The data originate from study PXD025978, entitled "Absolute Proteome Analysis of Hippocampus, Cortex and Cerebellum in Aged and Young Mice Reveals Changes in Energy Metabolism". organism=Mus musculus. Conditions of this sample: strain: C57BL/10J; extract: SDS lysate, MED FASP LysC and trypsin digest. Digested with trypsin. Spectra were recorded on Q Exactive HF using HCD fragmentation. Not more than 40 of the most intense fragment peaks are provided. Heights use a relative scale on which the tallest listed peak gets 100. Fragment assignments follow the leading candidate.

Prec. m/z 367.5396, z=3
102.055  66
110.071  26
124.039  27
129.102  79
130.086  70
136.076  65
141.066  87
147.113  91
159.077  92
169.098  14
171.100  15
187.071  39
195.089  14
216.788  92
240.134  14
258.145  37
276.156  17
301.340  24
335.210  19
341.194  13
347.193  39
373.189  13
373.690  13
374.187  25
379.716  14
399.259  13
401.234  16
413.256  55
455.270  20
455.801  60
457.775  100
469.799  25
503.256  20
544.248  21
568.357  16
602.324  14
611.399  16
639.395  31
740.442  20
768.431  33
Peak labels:
| m/z | ion |
|---|---|
| 147.113 | y1 |
| 276.156 | y2 |
| 347.193 | y3 |
| 401.234 | y7 2+ |
| 457.775 | y8 2+ |
| 187.071 | b2 |
| 129.102 | y1-H2O |
| 130.086 | y1-NH3 |
| 258.145 | y2-H2O |
| 159.077 | a2 |
| 455.270 | int(LRGQ) |
| 102.055 | E immonium |
Possible peptides: {"GELRGQLAEK": 0.99}
PTMs: none | Theoretical neutral mass: 1099.5986 Da | Error: -1.5 ppm | Bonds covered: 5 of 9 | Source protein: Huntingtin-interacting protein 1-related protein (Hip1r, Q9JKY5) | Protein's organism: Mus musculus | Precursor neutral mass: 1099.597 Da | Stretches of unproven order: G1-E2, R4-L7